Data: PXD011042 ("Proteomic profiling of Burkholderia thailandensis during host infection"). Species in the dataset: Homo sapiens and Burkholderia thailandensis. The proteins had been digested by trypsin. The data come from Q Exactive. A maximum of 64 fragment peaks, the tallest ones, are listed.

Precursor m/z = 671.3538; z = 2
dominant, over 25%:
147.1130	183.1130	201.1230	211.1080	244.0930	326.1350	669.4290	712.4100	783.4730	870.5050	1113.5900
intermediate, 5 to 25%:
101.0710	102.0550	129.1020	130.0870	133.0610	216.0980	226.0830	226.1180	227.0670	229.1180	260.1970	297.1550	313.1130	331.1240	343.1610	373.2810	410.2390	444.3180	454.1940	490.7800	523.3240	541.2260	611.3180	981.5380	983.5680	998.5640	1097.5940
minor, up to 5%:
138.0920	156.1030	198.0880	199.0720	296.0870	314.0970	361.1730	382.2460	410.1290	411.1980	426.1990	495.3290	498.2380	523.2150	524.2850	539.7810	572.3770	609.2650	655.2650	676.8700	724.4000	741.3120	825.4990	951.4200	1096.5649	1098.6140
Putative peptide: EVDQSNPQALIK (high)
PTMs: none
Monoisotopic mass: 1340.6936 Da
Error: -0.4 ppm
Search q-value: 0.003
Protein's organism: Burkholderia thailandensis
Neutral mass: 1340.693 Da
Termini: one end was not made by the enzyme
Residues whose order the peaks leave open: E1-V2
Ion assignments:
y1+: 147.1130
y2+: 260.1970
y3+: 373.2810
y4+: 444.3180
y5+: 572.3770
y6+: 669.4290
y7+: 783.4730
y8+: 870.5050
y9+: 998.5640
y10+: 1113.5900
b2+: 229.1180
y1-H2O+: 129.1020
y1-NH3+: 130.0870
y9-NH3+: 981.5380
y9-H2O++: 490.7800
y10-NH3+: 1096.5649
b2-H2O+: 211.1080
b3-H2O+: 326.1350
b4-H2O+: 454.1940
b5-H2O+: 541.2260
b6-H2O+: 655.2650
b9-H2O+: 951.4200
a1+: 102.0550
a2+: 201.1230
internal QS-H2O: 198.0880
internal QS: 216.0980
internal PQ: 226.1180
internal DQ: 244.0930
internal PQA: 297.1550
internal DQS-H2O: 313.1130
internal DQS: 331.1240
internal VDQ: 343.1610
internal PQAL: 410.2390
internal NPQA: 411.1980
internal PQALI: 523.3240
immonium Q: 101.0710